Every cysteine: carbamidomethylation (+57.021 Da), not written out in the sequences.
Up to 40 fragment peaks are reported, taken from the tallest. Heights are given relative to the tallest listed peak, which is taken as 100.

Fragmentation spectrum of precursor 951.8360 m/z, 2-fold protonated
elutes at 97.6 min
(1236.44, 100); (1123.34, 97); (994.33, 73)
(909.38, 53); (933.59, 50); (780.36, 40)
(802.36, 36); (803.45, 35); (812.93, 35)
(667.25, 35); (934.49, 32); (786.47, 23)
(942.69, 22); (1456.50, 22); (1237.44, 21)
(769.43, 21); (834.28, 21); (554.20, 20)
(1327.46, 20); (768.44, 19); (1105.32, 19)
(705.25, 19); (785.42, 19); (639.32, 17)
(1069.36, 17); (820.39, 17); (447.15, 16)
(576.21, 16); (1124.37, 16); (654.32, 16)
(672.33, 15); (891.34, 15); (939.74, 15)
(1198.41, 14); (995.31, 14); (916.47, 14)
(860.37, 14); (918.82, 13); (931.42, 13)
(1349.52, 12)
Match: DYCDILECEEECMH, 99%
Modified residues: only the fixed ones | Calculated mass: 1901.6576 Da | Precursor error: -0.1 ppm | Cleavages seen: 9 of 13 | Organism: Homo sapiens | Specificity: one end was not made by the enzyme | Residues the ladder does not order: D1-Y2, C3-D4, C12-H14
Labelled peaks:
m/z 1236.44: y9
m/z 1123.34: y8
m/z 994.33: y7
m/z 909.38: b7
m/z 780.36: b6
m/z 812.93: y12(2+)
m/z 667.25: b5
m/z 942.69: prec-H2O(2+)
m/z 1456.50: b11
m/z 1237.44: y9 13C
m/z 834.28: y6
m/z 554.20: b4
m/z 1327.46: b10
m/z 1105.32: y8-H2O
m/z 705.25: y5
m/z 639.32: a5
m/z 1069.36: b8
m/z 447.15: y3
m/z 576.21: y4
m/z 1124.37: y8 13C
m/z 891.34: b7-H2O
m/z 1198.41: b9
m/z 995.31: y7 13C
m/z 1349.52: y10

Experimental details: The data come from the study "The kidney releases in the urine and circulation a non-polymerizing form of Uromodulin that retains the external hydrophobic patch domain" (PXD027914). Material from Homo sapiens was analysed. The study asks whether a non-polymerizing form of uromodulin that keeps the external hydrophobic patch (THP+EHP) exists in urine and serum. Uromodulin was immunoprecipitated from human urine (after removing polymerizing THP) or from serum and digested with trypsin or chymotrypsin to map its C terminus by LC-MS/MS with different fragmentation modes. Conditions of this sample: method: Orbitrap Fusion Lumos, chymotrypsin digest, CID. Protease: chymotrypsin. Which fragmentation method? CID. Low-resolution MS/MS; allow 0.5 m/z on fragment masses.